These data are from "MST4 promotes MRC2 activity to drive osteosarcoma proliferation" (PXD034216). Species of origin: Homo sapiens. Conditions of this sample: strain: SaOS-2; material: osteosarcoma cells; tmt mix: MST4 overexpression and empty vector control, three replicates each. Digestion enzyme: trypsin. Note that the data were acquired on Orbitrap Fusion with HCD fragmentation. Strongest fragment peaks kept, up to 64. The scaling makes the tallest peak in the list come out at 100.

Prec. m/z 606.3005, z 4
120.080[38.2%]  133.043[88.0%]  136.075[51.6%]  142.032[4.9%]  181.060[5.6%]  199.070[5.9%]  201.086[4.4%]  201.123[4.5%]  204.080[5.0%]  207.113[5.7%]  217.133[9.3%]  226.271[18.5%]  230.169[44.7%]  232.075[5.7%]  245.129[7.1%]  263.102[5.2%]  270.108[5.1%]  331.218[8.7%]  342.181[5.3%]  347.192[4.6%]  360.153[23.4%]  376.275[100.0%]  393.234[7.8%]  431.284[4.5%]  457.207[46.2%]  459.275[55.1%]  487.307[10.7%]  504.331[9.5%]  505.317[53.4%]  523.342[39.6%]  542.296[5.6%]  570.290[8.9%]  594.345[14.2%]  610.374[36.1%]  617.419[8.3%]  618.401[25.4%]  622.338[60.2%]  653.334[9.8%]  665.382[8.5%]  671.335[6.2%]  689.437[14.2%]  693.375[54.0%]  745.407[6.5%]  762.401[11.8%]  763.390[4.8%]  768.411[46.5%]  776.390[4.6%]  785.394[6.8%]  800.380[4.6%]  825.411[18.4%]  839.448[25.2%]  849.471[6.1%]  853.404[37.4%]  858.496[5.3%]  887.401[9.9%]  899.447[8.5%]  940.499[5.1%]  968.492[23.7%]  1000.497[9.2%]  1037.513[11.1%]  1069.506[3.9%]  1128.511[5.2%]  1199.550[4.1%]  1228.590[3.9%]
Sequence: [TMT6plex]-TQYAC[Carbamidomethyl]PPFDLTEC[Carbamidomethyl]SFK[TMT6plex]
Chance of being right: 99%
Modifications: a TMT 6/10/11-plex tag on the N-terminus, carbamidomethylation on C5, carbamidomethylation on C13 and a TMT 6/10/11-plex tag on K16
Theoretical neutral mass: 2421.1751 Da
Precursor mass error: -0.9 ppm
Intensity explained: 68%
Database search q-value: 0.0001
Organism: Homo sapiens
Annotated peaks: y1 = 376.275; y2 = 523.342; y3 = 610.374; y5 = 899.447; y6 = 1000.497; y11++ = 785.394; b1 = 331.218; b2 = 459.275; b3 = 622.338; b4 = 693.375; b5 = 853.404; y11-H2O++ = 776.390; a2 = 431.284; a3 = 594.345; a4 = 665.382; a5 = 825.411; int(AC[Carbamidomethyl]-CO) = 204.080; int(PF-CO) = 217.133; int(AC[Carbamidomethyl]) = 232.075; int(PF) = 245.129; int(FD) = 263.102; int(PPF) = 342.181; int(PFD) = 360.153; int(PPFD) = 457.207; int(PPFDL) = 570.290; int(PPFDLT) = 671.335; imm(F) = 120.080; imm(C(cam)) = 133.043; imm(Y) = 136.075; cleaved tag = 230.169